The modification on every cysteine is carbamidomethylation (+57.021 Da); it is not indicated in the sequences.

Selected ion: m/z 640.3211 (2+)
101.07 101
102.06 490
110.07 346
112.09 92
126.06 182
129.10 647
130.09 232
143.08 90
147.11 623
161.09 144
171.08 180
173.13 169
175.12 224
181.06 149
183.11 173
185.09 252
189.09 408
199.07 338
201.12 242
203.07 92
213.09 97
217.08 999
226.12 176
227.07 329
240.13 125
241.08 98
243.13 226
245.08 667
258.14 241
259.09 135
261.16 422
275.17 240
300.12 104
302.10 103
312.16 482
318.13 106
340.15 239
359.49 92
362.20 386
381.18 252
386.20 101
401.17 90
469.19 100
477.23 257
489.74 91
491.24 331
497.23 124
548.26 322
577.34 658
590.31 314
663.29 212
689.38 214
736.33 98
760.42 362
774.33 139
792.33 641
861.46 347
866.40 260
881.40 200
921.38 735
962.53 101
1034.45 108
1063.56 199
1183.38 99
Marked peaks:
- 147.11: y1
- 275.17: y2
- 491.24: y4
- 590.31: y5
- 689.38: y6
- 760.42: y7
- 861.46: y8
- 962.53: y9
- 1063.56: y10
- 217.08: b2
- 318.13: b3
- 129.10: y1-H2O
- 130.09: y1-NH3
- 258.14: y2-NH3
- 386.20: y3-H2O
- 199.07: b2-H2O
- 300.12: b3-H2O
- 401.17: b4-H2O
- 189.09: a2
- 101.07: imm Q
- 102.06: imm E
Top hit: SETTTAVVSEQK 99%
Modified residues: none | Monoisotopic mass: 1278.6303 Da | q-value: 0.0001 | Neutral mass: 1278.628 Da

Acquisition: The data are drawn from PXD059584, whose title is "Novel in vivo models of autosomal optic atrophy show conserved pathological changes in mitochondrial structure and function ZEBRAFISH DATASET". Sample species: Danio rerio. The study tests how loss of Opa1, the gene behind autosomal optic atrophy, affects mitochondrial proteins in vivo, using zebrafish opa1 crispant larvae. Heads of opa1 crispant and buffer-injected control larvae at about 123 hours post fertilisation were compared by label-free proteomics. Experimental condition: material: larval heads. Digestion enzyme: trypsin. MS instrument: Q Exactive. The peak lists were processed by MaxQuant, which moves fragments of known charge to their 1+ m/z.